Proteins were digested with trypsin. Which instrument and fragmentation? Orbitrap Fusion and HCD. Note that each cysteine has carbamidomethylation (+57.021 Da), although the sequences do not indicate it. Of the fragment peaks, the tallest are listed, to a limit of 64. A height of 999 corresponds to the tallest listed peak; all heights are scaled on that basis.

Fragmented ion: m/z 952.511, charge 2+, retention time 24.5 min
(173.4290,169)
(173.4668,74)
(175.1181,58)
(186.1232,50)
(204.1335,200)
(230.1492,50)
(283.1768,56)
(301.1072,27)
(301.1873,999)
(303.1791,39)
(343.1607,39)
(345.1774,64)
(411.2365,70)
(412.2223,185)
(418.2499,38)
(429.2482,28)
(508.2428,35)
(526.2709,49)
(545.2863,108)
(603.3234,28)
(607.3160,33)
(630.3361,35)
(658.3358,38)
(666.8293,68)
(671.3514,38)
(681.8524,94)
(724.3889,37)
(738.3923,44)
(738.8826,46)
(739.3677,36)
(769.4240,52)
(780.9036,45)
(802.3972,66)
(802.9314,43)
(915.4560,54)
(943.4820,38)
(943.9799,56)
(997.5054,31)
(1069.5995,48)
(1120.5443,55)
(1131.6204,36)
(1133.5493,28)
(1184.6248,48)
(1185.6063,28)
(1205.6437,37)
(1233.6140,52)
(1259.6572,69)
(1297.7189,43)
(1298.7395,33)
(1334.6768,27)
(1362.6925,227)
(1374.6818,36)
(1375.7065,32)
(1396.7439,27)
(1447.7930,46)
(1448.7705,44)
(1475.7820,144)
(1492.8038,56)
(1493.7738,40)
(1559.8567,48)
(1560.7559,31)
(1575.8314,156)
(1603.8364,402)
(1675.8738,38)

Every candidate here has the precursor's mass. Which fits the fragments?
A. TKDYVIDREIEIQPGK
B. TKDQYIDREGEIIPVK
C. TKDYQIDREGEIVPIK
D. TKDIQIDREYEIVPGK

(A)
Matches among the b and y ions: 17 for A, 3 for B, 4 for C and 7 for D.

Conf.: high
Peaks accounted for: {"y3": 301.19, "b13": 1603.84, "b11": 1362.69, "y2": 204.13, "y4-17": 412.22, "a13": 1575.83, "b12": 1475.78, "b11(2+)": 681.85, "y4-18": 411.24, "b3": 345.18, "y3-18": 283.18, "parent-17(2+)": 943.98, "b9": 1120.54, "y2-18": 186.12, "b2": 230.15, "y13": 1559.86, "y10": 1184.62, "y9": 1069.60, "b12(2+)": 738.39, "y11": 1297.72, "b4": 508.24, "b5": 607.32, "y4": 429.25}